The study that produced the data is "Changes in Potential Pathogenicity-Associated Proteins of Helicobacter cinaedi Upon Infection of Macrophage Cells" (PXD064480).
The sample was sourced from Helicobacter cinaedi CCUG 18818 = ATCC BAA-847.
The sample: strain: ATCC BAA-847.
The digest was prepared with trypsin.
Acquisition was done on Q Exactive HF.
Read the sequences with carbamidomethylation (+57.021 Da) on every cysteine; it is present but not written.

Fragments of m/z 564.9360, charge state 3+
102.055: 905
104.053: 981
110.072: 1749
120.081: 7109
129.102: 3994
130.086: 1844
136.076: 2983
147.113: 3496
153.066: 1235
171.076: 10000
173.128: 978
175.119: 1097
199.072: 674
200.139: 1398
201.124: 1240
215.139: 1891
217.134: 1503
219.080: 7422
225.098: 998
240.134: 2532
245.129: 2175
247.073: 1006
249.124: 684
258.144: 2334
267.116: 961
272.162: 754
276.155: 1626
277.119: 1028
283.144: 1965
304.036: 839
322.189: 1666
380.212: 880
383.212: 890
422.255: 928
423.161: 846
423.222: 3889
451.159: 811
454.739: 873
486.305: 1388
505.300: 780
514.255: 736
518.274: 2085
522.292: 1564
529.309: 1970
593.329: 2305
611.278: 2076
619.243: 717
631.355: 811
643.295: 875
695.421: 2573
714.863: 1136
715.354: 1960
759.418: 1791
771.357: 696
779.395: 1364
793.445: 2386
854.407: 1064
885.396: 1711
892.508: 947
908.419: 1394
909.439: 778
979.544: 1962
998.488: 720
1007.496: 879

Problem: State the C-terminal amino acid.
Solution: Lysine (K)

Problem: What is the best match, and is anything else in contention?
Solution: DMQDSHSVSLAVFEK (near certain, 99%)

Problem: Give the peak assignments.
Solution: 102.055 is immonium E, 104.053 is immonium M, 110.072 is immonium H, 120.081 is immonium F, 129.102 is y1-H2O, 130.086 is y1-NH3, 147.113 is y1, 219.080 is a2, 247.073 is b2, 258.144 is y2-H2O, 272.162 is int. SLA, 276.155 is y2, 423.222 is y3, 522.292 is y4, 593.329 is y5, 714.863 is y13-H2O²⁺, 715.354 is y13-NH3²⁺, 793.445 is y7, 892.508 is y8, 979.544 is y9